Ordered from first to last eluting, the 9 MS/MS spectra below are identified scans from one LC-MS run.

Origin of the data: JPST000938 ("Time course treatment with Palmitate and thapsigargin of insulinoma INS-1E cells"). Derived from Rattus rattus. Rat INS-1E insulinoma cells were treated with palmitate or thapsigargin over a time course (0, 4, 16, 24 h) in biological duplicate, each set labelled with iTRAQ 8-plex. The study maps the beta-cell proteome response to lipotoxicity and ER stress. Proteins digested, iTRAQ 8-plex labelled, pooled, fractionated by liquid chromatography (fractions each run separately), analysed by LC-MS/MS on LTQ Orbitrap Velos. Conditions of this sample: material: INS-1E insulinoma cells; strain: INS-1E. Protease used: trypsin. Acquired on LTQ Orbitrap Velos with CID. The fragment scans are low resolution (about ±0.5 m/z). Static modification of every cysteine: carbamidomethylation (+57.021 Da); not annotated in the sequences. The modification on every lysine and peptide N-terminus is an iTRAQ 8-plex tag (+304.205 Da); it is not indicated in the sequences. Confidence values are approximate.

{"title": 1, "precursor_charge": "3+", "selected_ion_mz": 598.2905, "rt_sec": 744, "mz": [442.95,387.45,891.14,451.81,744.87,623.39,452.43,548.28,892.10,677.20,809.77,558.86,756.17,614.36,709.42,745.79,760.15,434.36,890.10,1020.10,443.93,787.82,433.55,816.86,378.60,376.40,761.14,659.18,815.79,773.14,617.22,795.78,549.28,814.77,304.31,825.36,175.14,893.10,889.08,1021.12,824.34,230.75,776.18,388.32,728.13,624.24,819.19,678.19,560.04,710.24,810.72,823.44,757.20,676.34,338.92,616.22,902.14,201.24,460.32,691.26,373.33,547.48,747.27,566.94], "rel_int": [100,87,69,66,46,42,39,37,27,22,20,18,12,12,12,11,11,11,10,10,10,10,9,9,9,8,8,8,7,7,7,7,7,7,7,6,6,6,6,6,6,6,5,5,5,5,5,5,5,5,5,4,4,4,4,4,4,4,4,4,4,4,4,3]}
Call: AGDEVDEPSERER
Posterior probability: 99%
Not ruled out: -
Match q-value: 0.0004
Observed mass: 1791.850 Da
Residues whose order the peaks leave open: G2-D3, S9-E10, R11-E12
Annotation: y1 = 175.14 | y6-NH3++ or y6-H2O++ = 378.60 | y6++ = 387.45 | y7++ = 451.81 | y3 = 460.32 | b3 = 548.28 | b3 M+1 = 549.28 | y9++ = 558.86 | y10-H2O++ = 614.36 | y10++ = 623.39 | y5 = 676.34 | b4 = 677.20 | b4 M+1 = 678.19 | y12++ = 709.42 | y6-NH3 = 756.17 | y6-NH3 M+1 = 757.20 | y6 = 773.14 | b5 = 776.18 | b12++ = 809.77 | b6 = 891.14 | b6 M+1 = 892.10

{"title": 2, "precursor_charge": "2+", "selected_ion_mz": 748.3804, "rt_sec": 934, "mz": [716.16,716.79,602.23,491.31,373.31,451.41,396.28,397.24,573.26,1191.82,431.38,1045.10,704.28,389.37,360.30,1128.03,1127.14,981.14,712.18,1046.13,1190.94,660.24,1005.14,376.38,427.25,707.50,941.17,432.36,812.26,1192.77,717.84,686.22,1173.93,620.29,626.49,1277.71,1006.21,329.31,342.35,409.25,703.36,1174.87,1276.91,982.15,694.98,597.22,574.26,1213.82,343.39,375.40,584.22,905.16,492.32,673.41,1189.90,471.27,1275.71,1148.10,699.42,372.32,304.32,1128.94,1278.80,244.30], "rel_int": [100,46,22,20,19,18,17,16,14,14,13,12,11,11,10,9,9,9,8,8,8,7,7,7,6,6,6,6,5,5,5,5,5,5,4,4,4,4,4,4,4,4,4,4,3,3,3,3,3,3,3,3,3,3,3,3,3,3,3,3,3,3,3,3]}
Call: ADEM(+15.99)YDK
Posterior probability: 90%
Not ruled out: -
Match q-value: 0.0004
Observed mass: 1494.746 Da
Residues whose order the peaks leave open: M4-D6
Annotation: b1 = 376.38 | y1 = 451.41 | b2 = 491.31 | b2 M+1 = 492.32 | b3-H2O = 602.23 | b3 = 620.29

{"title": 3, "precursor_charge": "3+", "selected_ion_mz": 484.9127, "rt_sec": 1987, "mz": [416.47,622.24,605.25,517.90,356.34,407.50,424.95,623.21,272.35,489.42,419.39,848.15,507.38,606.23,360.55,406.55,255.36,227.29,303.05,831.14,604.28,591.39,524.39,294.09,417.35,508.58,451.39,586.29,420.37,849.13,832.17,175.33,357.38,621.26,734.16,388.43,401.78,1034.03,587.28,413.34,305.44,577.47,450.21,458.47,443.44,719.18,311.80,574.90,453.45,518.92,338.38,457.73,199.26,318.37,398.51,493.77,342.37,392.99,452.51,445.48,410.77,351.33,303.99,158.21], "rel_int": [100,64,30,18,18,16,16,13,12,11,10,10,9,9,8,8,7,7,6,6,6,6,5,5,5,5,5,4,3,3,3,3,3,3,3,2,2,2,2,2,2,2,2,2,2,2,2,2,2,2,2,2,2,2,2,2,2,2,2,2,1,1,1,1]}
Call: TTDPEEGFPR
Posterior probability: 99%
Not ruled out: -
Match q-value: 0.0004
Observed mass: 1451.716 Da
Residues whose order the peaks leave open: P9-R10
Annotation: y2 = 272.35 | b4++ = 360.55 | y7-H2O++ = 407.50 | y7++ = 416.47 | y3 = 419.39 | y3 M+1 = 420.37 | b5++ = 424.95 | b6++ = 489.42 | b2 = 507.38 | b7++ = 517.90 | y9++ = 524.39 | b8++ = 591.39 | b3-H2O = 604.28 | y5 = 605.25 | y5 M+1 = 606.23 | b3 = 622.24 | b3 M+1 = 623.21 | y6 = 734.16

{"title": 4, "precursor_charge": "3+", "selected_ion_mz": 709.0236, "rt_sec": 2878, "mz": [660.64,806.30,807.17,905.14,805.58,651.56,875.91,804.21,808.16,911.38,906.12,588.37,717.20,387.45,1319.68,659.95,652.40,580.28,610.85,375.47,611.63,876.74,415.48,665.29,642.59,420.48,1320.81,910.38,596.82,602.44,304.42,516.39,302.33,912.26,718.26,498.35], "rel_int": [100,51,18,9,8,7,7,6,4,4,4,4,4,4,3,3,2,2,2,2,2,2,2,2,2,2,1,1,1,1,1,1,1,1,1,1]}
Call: DCLIPM(+15.99)GITSENVAER
Posterior probability: 99%
Not ruled out: -
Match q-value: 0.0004
Observed mass: 2124.049 Da
Residues whose order the peaks leave open: D1-C2, P5-I8, N12-V13, E15-R16
Annotation: b2 = 580.28 | y5 = 588.37 | b8++ = 610.85 | y12++ = 660.64 | y6 = 717.20 | y6 M+1 = 718.26 | y7 = 804.21 | b4 = 806.30 | b4 M+1 = 807.17 | b13++ = 875.91 | y8 = 905.14 | y8 M+1 = 906.12 | b14++ = 911.38 | y12 = 1319.68 | y12 M+1 = 1320.81

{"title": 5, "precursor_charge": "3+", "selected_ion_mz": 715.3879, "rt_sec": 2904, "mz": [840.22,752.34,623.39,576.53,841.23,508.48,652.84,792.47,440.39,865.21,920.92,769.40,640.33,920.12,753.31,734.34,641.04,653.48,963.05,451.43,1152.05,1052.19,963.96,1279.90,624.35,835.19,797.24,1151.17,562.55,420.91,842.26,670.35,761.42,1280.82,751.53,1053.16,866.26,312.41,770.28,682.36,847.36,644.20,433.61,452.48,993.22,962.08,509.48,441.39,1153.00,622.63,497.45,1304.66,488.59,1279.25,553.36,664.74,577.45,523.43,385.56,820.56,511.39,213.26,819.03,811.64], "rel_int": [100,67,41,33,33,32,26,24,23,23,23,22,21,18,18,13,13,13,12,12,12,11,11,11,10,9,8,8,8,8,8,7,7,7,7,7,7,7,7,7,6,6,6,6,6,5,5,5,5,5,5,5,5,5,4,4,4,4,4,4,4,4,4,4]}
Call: FAM(+15.99)VAPDVQIEDGK
Posterior probability: 99%
Not ruled out: -
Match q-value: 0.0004
Observed mass: 2143.142 Da
Residues whose order the peaks leave open: F1-A2, P6-V8
Annotation: y3++ = 312.41 | y1 = 451.43 | y6++ = 497.45 | y2 = 508.48 | y2 M+1 = 509.48 | b2 = 523.43 | b8++ = 576.53 | y3 = 623.39 | y3 M+1 = 624.35 | b9++ = 640.33 | y9++ = 652.84 | b3 = 670.35 | y4-H2O = 734.34 | b4-H2O = 751.53 | y4 = 752.34 | y4 M+1 = 753.31 | b11++ = 761.42 | b4 = 769.40 | b4 M+1 = 770.28 | y12++ = 811.64 | b12++ = 819.03 | b5 = 840.22 | b5 M+1 = 841.23 | y5 = 865.21 | y5 M+1 = 866.26 | b9 = 1279.90 | b9 M+1 = 1280.82 | y9 = 1304.66

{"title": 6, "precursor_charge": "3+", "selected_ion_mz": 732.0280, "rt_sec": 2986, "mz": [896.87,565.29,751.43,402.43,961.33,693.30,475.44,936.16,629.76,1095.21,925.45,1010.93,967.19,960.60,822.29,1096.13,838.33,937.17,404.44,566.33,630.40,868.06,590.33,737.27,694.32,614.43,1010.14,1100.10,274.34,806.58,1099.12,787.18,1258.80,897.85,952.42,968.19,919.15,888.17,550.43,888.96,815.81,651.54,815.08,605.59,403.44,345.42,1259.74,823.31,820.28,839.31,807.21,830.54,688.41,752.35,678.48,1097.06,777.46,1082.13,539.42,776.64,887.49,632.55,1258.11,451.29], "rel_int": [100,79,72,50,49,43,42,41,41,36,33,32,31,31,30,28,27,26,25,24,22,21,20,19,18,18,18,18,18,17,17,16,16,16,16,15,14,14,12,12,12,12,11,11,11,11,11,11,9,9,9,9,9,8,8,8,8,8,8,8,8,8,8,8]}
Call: VADFTEQYNEQYGAVR
Posterior probability: 99%
Not ruled out: -
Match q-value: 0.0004
Observed mass: 2193.062 Da
Residues whose order the peaks leave open: V1-A2
Annotation: y4 = 402.43 | y4 M+1 = 403.44 | b2 = 475.44 | y9++ = 550.43 | y5 = 565.29 | y5 M+1 = 566.33 | b3 = 590.33 | y10++ = 614.43 | b8++ = 629.76 | y6 = 693.30 | y6 M+1 = 694.32 | b4 = 737.27 | b10++ = 751.43 | b11++ = 815.81 | b5-H2O = 820.28 | y7 = 822.29 | y7 M+1 = 823.31 | b5 = 838.33 | b5 M+1 = 839.31 | b12++ = 896.87 | b13++ = 925.45 | y8 = 936.16 | y8 M+1 = 937.17 | b14++ = 961.33 | b6 = 967.19 | b6 M+1 = 968.19 | b15++ = 1010.93

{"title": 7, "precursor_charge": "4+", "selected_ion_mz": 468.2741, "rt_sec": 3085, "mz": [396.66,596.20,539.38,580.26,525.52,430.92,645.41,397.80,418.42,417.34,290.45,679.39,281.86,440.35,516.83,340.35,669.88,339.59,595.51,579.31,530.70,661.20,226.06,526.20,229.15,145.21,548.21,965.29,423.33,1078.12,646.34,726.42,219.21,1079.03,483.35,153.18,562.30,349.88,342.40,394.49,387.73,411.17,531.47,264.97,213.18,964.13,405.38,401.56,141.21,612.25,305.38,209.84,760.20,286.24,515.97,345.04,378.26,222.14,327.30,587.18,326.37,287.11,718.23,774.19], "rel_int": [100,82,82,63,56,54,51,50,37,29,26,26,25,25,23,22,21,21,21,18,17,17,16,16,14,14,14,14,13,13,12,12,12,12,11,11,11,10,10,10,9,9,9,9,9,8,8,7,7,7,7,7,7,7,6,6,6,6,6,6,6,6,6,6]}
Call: LLDM(+15.99)DGIIVEK
Posterior probability: 99%
Not ruled out: -
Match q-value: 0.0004
Observed mass: 1869.067 Da
Residues whose order the peaks leave open: L2-M4, D5-G6, E10-K11
Annotation: y3++ = 340.35 | y4++ = 396.66 | b1 = 418.42 | b6++ = 483.35 | y7++ = 539.38 | y2-H2O = 562.30 | y2 = 580.26 | b8++ = 596.20 | y3 = 679.39 | b6 = 965.29

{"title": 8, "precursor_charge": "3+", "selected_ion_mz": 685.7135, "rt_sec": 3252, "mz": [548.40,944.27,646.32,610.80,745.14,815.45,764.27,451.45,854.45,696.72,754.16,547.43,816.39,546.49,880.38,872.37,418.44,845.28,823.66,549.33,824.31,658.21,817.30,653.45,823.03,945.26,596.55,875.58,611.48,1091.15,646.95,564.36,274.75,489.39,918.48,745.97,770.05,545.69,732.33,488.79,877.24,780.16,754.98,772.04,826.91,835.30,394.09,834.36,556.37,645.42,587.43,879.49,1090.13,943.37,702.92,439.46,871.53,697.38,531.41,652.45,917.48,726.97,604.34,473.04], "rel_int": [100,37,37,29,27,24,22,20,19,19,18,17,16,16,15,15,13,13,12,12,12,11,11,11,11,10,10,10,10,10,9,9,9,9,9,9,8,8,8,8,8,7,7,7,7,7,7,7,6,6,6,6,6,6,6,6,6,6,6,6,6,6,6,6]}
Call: LAQDLVM(+15.99)EATDPK
Posterior probability: 99%
Not ruled out: -
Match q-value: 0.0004
Observed mass: 2054.119 Da
Residues whose order the peaks leave open: L1-A2, Q3-D4
Annotation: y2++ = 274.75 | y5++ or b1 = 418.44 | y1 = 451.45 | b2 = 489.39 | b7++ = 546.49 | y2 = 548.40 | y2 M+1 = 549.33 | y7++ = 556.37 | b8++ = 610.80 | y3-H2O = 645.42 | b9++ = 646.32 | y9-H2O++ = 653.45 | b10++ = 696.72 | b4 = 732.33 | y4 = 764.27 | y5 = 835.30 | b5 = 845.28 | b6 = 944.27 | b6 M+1 = 945.26

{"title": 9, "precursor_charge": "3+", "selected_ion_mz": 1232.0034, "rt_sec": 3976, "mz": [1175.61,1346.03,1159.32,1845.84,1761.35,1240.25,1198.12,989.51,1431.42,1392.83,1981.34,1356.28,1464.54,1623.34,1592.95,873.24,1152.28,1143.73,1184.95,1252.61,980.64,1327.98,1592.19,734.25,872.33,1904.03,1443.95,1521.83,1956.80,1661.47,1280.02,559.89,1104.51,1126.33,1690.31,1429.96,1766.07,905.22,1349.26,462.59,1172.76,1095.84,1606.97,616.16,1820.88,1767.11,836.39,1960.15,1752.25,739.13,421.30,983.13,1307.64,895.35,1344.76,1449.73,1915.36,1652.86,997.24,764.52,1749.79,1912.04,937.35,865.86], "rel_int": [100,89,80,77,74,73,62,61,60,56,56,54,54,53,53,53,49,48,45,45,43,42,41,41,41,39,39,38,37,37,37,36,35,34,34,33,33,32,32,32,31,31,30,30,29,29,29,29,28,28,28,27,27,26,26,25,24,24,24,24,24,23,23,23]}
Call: M(+15.99)LPQPYLLDPSITLGQYVQPQGVTVVDFVR
Posterior probability: 90%
Not ruled out: -
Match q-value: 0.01
Observed mass: 3692.988 Da
Residues whose order the peaks leave open: M1-D9, P10-G15, Q19-T24, V25-D27, F28-R30
Annotation: y3 = 421.30 | y6 = 734.25 | b15++ = 980.64 | b17++ = 1126.33 | y21++ = 1152.28 | b18++ = 1175.61 | y12 = 1344.76 | y13 = 1443.95 | y14 = 1606.97 | b15 = 1960.15